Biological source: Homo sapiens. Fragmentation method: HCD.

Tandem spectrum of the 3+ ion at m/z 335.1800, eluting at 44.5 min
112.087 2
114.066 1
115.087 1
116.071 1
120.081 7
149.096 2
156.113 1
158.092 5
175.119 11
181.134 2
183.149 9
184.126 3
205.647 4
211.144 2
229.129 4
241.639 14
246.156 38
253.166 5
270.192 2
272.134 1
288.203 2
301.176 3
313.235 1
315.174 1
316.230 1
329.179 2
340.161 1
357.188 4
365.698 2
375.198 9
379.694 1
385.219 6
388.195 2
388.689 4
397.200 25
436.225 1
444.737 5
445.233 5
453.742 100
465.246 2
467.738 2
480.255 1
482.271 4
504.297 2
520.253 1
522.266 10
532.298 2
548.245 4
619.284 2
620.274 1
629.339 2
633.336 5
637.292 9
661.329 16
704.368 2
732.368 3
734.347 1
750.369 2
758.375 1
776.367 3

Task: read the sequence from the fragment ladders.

The precursor m/z of 335.1800 at charge 3+ translates to a neutral mass of 1002.518 Da.

In the y series, reading runs from the C-terminus and begins at water plus a proton (19.018):
y1 175.119: +156.101 = R
y2 246.156: +71.037 = A
y3 375.198: +129.042 = E
y4 522.266: +147.068 = F
y5 637.292: +115.026 = D
Delta (MH+ - last y): 366.23 = an unresolved gap

The b series goes from the N-terminus, and its starting value is a proton (1.007):
b2 211.144: +210.137 = possibly L/I + P (order not shown)
b4 482.271: +271.127 = possibly D + R (order not shown)
b5 629.339: +147.068 = F
b6 758.375: +129.036 = E
Taking water and the last b ion from MH+ leaves 227.14 = possibly A + R, or L/I + N, or Q + V (order not shown)

b 211.144 plus y 637.292 differs from the neutral mass plus two protons by 156.10 = R

Putting the steps together: <210.137>RDFEAR. This is not a full sequence.

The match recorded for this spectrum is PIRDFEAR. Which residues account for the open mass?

The gap of 210.137 is PI, calculated 210.137.
The peptide's calculated mass is 1002.525 Da.

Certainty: 90%
Peak assignments: imm R-NH3 = 112.087 | imm F = 120.081 | y1-NH3 = 158.092 | y1 = 175.119 | a2 = 183.149 | b3(2+) = 184.126 | b2 = 211.144 | y2-NH3 = 229.129 | b4(2+) = 241.639 | y2 = 246.156 | int IR = 270.192 | int RD = 272.134 | b5(2+) = 315.174 | precursor-H2O(3+) = 329.179 | y3-H2O = 357.188 | y3 = 375.198 | b6(2+) = 379.694 | int IRD = 385.219 | y6-H2O(2+) = 388.195 | y6-NH3(2+) = 388.689 | y6(2+) = 397.200 | y7-H2O(2+) = 444.737 | y7-NH3(2+) = 445.233 | y7(2+) = 453.742 | b4-NH3 = 465.246 | b4 = 482.271 | y4 = 522.266 | int RDFE = 548.245 | y5-H2O = 619.284 | b5 = 629.339 | y5 = 637.292 | b6 = 758.375 | y6-NH3 = 776.367